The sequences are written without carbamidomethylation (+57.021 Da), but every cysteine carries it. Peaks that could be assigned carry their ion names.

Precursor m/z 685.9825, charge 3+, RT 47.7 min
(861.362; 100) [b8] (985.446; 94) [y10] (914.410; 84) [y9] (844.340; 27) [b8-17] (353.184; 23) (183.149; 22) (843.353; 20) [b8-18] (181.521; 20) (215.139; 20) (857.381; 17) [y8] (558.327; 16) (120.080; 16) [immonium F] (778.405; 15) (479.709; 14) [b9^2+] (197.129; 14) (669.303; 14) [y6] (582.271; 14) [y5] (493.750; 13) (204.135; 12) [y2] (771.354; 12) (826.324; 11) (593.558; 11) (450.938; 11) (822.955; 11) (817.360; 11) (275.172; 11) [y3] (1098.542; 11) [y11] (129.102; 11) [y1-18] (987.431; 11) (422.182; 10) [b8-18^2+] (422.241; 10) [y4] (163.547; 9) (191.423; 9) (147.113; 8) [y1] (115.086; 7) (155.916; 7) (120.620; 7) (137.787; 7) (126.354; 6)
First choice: DKEEGSTNPLAGSTSCFAGK, probability 99%
Calculated monoisotopic mass: 2054.9215 Da | Precursor mass error: +2.0 ppm | Bond coverage: 11 of 19 | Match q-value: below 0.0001 | Species: Toxoplasma gondii | Precursor neutral mass: 2054.926 Da

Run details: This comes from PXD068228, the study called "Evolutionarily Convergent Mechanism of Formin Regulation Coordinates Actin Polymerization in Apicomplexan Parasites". Source organism: Toxoplasma gondii ME49. Sample details: strain: ME49; extract: in-gel tryptic digest. The protein sample was treated with trypsin for digestion. Tandem mass spectra were obtained on Orbitrap Eclipse.